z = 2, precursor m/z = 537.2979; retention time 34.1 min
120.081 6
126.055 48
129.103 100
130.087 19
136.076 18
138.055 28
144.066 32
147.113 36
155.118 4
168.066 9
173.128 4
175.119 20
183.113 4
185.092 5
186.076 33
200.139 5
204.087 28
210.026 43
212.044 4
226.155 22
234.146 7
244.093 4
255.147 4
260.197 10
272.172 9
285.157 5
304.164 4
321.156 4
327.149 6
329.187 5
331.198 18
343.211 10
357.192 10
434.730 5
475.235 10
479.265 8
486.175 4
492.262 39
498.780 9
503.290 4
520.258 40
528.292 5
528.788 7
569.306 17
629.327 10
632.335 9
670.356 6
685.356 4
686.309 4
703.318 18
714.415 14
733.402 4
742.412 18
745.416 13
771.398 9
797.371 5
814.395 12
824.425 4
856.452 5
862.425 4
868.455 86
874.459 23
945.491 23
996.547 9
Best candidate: KAELENEIK
Match confidence: 0.99
Monoisotopic mass: 1072.5764 Da
Mass error: +4.5 ppm
Explained intensity: 29%
Backbone bonds with an ion: 8 of 8
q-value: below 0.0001
Measured neutral mass: 1072.581 Da
Residues the ladder does not order: none
Assignments: y1-18 at 129.10; y1 at 147.11; y8 at 945.49; y7 at 874.46; y1-17 at 130.09; y6 at 745.42; b7 at 814.40; y2 at 260.20; y5 at 632.34; precursor-17^2 at 528.79; b2 at 200.14; b7-17 at 797.37; precursor-18^2 at 528.29; y7-18 at 856.45; b3 at 329.19; b2-17 at 183.11; b6 at 685.36; y4 at 503.29

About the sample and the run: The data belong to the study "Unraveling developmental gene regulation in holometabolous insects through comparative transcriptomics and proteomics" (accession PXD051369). Material from Bombyx mori was analysed. The sample: material: whole animal; time: pupa, day 3 post-pupation; stage: pupa. Proteins were proteolysed with trypsin. How were the spectra acquired? On Orbitrap Exploris 480, using HCD.